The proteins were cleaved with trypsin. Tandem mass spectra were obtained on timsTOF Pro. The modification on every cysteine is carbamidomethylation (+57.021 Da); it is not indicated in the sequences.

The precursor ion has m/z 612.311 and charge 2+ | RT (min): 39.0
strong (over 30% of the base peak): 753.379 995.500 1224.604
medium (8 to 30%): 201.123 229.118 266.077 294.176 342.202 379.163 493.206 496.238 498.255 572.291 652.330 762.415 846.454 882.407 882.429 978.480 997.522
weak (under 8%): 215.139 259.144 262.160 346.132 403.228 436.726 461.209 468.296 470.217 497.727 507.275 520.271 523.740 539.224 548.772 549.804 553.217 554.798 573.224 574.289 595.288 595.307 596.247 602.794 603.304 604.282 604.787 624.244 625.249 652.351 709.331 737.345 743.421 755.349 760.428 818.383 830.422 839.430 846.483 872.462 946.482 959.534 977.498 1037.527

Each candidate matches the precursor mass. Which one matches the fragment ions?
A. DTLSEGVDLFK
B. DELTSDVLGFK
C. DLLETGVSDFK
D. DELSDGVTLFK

C, that is, DLLETGVSDFK. Match counts for b and y ions: 2 for A, 2 for B, 12 for C and 2 for D.

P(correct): 99%
Peak identities: 201.123 [a2]; 229.118 [b2]; 294.176 [y2]; 342.202 [b3]; 496.238 [y4]; 498.255 [y9++]; 554.798 [y10++]; 572.291 [b5]; 595.307 [y5]; 603.304 [precursor-H2O++]; 652.330 [y6]; 753.379 [y7]; 882.429 [y8]; 977.498 [y9-H2O]; 978.480 [y9-NH3]; 995.500 [y9]